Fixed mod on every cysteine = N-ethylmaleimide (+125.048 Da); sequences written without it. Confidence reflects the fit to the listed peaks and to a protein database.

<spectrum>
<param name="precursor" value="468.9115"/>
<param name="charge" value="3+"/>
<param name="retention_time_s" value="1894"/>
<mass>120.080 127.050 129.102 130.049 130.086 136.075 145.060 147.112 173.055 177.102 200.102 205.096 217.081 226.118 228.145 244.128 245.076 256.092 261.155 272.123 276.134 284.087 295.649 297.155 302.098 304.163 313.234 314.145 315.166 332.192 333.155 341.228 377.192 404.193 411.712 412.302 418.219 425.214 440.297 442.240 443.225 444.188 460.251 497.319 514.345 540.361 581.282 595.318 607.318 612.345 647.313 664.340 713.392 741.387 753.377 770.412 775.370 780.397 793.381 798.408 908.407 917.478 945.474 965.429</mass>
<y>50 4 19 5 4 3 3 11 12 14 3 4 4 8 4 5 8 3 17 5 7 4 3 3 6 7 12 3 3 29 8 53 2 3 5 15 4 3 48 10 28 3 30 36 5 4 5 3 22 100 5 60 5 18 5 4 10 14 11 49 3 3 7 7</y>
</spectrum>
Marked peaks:
- 147.112: y1
- 261.155: y2
- 332.192: y3
- 460.251: y4
- 607.318: y5
- 304.163: y5(2+)
- 664.340: y6
- 793.381: y7
- 908.407: y8
- 965.429: y9
- 228.145: b2
- 341.228: b3
- 440.297: b4
- 497.319: b5
- 612.345: b6
- 741.387: b7
- 798.408: b8
- 945.474: b9
- 129.102: y1-18
- 130.086: y1-17
- 244.128: y2-17
- 315.166: y3-17
- 442.240: y4-18
- 443.225: y4-17
- 295.649: y5-17(2+)
- 647.313: y6-17
- 775.370: y7-18
- 595.318: b6-17
- 780.397: b8-18
- 313.234: a3
- 412.302: a4
- 713.392: a7
- 770.412: a8
- 917.478: a9
- 145.060: internal GD-28
- 173.055: internal GD
- 177.102: internal GF-28
- 200.102: internal QA
- 205.096: internal GF
- 217.081: internal DE-28
- 245.076: internal DE
- 272.123: internal VGD
- 276.134: internal FQ
- 284.087: internal GDE-18
- 302.098: internal GDE
- 314.145: internal QAN
- 333.155: internal GFQ
- 404.193: internal GFQA
- 120.080: immonium F
Ranked matches:
1) RAIVGDEGFQANK	very high, 99%
PTMs: none; Calculated mass: 1403.7157 Da; Bond coverage: 11 of 12; Measured neutral mass: 1403.713 Da; Order taken from the database: R1-A2

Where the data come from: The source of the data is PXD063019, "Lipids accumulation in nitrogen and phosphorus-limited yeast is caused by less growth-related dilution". The study covers Yarrowia lipolytica and Rhodotorula toruloides. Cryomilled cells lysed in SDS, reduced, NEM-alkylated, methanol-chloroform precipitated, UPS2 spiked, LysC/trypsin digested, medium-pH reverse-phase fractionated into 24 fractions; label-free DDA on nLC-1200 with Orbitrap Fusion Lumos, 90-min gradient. Recorded for this sample: strain: IFO0880; material: cells; method: label-free data-dependent acquisition, Orbitrap Fusion Lumos. Enzyme used for proteolysis: trypsin. Fragmentation: HCD.